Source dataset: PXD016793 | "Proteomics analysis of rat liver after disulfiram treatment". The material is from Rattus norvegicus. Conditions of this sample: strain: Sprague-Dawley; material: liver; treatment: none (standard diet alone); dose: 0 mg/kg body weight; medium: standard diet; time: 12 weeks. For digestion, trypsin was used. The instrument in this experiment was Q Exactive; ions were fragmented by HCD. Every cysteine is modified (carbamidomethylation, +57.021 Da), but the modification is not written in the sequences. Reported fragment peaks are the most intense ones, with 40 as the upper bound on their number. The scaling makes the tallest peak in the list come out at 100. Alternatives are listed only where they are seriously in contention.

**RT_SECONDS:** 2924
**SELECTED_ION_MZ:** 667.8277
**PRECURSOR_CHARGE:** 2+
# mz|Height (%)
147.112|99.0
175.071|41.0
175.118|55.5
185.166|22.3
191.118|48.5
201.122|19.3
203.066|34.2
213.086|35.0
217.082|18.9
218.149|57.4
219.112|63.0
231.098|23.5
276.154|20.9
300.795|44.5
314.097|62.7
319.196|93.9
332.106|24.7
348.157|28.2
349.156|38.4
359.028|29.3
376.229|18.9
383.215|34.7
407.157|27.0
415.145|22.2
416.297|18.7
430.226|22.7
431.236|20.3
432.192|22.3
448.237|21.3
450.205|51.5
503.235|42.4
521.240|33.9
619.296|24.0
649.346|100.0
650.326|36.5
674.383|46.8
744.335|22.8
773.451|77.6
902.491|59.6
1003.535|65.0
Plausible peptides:
- DSETEVEELRK	0.99
Modifications: none; Monoisotopic mass: 1333.6361 Da; Error: +3.5 ppm; Explained intensity: 34%; Bond coverage: 7 of 10; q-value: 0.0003; Measured neutral mass: 1333.641 Da
Labelled peaks: 147.112 = y1+ | 773.451 = y6+ | 1003.535 = y8+ | 314.097 = b3-H2O+ | 902.491 = y7+ | 674.383 = y5+ | 175.071 = a2+ | 203.066 = b2+ | 332.106 = b3+ | 415.145 = b4-H2O+ | 416.297 = y3+